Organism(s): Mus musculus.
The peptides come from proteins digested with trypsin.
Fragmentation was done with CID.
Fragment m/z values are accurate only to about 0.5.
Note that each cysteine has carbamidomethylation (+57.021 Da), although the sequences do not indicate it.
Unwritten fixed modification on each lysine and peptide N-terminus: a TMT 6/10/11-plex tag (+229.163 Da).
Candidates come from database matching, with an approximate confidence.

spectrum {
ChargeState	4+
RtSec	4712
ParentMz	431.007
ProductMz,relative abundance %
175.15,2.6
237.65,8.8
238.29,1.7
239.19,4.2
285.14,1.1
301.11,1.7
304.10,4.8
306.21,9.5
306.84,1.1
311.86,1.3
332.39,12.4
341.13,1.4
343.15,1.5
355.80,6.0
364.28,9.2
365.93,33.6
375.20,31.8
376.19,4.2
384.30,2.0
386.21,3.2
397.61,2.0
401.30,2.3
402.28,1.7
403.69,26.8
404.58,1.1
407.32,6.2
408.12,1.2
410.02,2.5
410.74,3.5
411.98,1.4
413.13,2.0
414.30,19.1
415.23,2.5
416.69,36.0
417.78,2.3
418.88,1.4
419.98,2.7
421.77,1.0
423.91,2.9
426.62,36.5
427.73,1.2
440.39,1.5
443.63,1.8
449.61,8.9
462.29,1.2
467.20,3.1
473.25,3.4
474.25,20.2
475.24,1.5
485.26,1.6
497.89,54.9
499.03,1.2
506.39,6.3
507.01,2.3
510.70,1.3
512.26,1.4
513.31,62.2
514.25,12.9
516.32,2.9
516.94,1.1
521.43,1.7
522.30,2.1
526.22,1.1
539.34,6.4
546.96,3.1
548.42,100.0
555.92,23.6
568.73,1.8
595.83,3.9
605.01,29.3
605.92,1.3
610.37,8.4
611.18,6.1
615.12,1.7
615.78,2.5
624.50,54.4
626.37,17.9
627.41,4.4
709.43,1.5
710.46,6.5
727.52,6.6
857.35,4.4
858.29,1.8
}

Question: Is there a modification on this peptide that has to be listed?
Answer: No.

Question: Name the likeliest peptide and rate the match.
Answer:
* ALVITHFVHVAER (99%)

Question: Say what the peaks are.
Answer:
ion	m/z
y_1	175.15
y_4^2+ or y_6^3+	237.65
y_2	304.10
y_5^2+	306.21
y_8^3+	332.39
y_6^2+	355.80
b_5^2+	364.28
y_9^3+	365.93
y_3	375.20
y_3 M+1	376.19
a_2	386.21
y_10^3+	403.69
b_2	414.30
b_2 M+1	415.23
b_9^3+	416.69
p-H2O^4+	426.62
b_10^3+	449.61
y_4	474.25
y_4 M+1	475.24
y_8^2+	497.89
b_7^2+	506.39
b_3	513.31
b_3 M+1	514.25
y_9^2+	548.42
b_8^2+	555.92
y_10^2+	605.01
b_9^2+	624.50
b_4	626.37
b_4 M+1	627.41
y_6	710.46
b_5	727.52

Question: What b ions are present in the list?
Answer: b2, b3, b4, b5, b7, b8, b9 and b10.

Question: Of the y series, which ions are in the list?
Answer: y1, y2, y3, y4, y5, y6, y8, y9 and y10.

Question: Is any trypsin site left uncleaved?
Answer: Missed cleavages: none.